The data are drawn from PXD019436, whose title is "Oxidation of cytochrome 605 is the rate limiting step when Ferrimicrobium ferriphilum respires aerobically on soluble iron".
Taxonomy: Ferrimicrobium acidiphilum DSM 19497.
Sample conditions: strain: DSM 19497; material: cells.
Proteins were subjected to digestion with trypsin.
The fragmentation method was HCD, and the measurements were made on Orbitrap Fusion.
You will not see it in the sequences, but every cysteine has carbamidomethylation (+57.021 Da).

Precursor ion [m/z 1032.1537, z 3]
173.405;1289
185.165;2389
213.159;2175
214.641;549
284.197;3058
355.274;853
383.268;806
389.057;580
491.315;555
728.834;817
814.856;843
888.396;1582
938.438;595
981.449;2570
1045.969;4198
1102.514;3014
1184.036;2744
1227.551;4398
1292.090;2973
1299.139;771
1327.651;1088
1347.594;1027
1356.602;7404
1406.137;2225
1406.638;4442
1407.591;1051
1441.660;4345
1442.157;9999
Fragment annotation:
  728.834 y11^2
  814.856 y13^2
  888.396 y14^2
  981.449 y16^2
  1045.969 y17^2
  1102.514 y18^2
  1184.036 y19^2
  1227.551 y20^2
  1292.090 y21^2
  1356.602 y22^2
  1406.137 y23^2
  1441.660 y24^2
  213.159 b2
  284.197 b3
  383.268 b4
  1347.594 y22-18^2
  185.165 a2
  355.274 a4
  1406.638 y23^2+i
  1442.157 y24^2+i
Likeliest peptide: VIAVEESYLESVFGDEYRDYCAQVPR (fairly confident, 90%)
Modifications: only the fixed ones
Molecular formula: C137H204N34O46S
Calculated mass: 3093.4390 Da
Share of listed intensity explained: 91%
Measured neutral mass: 3093.439 Da